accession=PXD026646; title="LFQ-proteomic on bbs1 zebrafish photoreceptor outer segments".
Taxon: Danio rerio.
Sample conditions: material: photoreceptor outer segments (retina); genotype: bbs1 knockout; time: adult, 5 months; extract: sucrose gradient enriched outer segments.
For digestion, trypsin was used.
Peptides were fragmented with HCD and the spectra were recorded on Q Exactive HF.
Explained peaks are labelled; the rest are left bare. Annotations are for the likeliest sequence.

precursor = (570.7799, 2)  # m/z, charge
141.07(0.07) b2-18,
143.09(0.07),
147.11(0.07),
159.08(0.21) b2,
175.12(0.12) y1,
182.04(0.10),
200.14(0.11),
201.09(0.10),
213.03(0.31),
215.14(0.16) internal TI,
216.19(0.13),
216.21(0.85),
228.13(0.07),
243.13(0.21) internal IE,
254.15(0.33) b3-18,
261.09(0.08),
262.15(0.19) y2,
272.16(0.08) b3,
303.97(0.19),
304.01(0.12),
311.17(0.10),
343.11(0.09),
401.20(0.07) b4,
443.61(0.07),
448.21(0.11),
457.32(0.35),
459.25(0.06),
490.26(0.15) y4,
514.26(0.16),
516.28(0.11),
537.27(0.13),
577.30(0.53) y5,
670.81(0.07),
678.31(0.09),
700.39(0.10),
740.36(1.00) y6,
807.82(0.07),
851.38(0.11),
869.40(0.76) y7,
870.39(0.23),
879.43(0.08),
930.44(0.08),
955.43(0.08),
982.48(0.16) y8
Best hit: GTIEYSVESR (very high, 99%)
Mods: none | Formula: C48H77N13O19 | Theoretical neutral mass: 1139.5459 Da | Precursor mass error: -0.5 ppm | Protein: Oxidation resistance protein 1 (oxr1a, A0A8M9PD70) | Organism: Danio rerio